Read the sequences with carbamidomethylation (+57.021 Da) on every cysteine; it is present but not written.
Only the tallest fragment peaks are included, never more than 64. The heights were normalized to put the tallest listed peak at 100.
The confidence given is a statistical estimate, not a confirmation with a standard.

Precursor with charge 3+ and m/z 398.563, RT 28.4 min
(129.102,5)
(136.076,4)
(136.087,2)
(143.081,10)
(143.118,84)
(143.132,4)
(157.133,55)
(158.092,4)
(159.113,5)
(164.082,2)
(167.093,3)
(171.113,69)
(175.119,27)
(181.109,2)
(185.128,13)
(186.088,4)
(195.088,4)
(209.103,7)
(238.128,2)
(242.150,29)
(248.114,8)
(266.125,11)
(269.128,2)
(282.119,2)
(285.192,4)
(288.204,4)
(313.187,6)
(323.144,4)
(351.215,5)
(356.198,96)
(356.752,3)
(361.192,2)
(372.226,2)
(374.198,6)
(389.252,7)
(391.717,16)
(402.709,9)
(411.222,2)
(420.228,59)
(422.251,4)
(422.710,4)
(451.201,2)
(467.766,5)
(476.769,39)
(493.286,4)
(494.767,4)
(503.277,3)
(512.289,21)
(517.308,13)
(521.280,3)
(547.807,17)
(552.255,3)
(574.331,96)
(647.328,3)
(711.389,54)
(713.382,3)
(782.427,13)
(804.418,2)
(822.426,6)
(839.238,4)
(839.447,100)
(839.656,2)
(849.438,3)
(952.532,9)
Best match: VAAIGAHGQTIR, probability 99%
Modifications: none; Monoisotopic mass: 1192.6677 Da; Intensity explained: 89%; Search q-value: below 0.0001; Protein match: Anhydro-N-acetylmuramic acid kinase (anmK, Q1LRC5); Position in protein: 96-107; Species: Cupriavidus metallidurans; Neutral mass: 1192.667 Da; Residues whose order the peaks leave open: none
Annotated peaks: {"143.08": "internal AA", "143.12": "a2", "157.13": "internal AI-CO", "158.09": "y1-NH3", "167.09": "internal HG-CO", "171.11": "b2", "175.12": "y1", "181.11": "internal AH-CO", "185.13": "internal AI", "186.09": "internal GQ", "195.09": "internal HG", "209.10": "internal AH", "242.15": "b3", "266.13": "internal GAH", "288.20": "y2", "313.19": "internal AAIG", "323.14": "internal HGQ", "356.20": "y6(2+)", "372.23": "y3-NH3", "389.25": "y3", "391.72": "y7(2+)", "411.22": "y8-H2O(2+)", "420.23": "y8(2+)", "467.77": "y9-H2O(2+)", "476.77": "y9(2+)", "512.29": "y10(2+)", "517.31": "y4", "547.81": "y11(2+)", "574.33": "y5", "711.39": "y6", "782.43": "y7", "822.43": "y8-NH3", "839.45": "y8", "952.53": "y9"}

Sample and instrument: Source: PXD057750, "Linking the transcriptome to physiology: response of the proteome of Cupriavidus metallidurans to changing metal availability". Source species: Cupriavidus metallidurans CH34. Recorded for this sample: medium: Tris-buffered mineral salt medium with sodium gluconate. Digestion of the proteins employed trypsin. MS2 spectra: HCD, acquired on Orbitrap Exploris 480.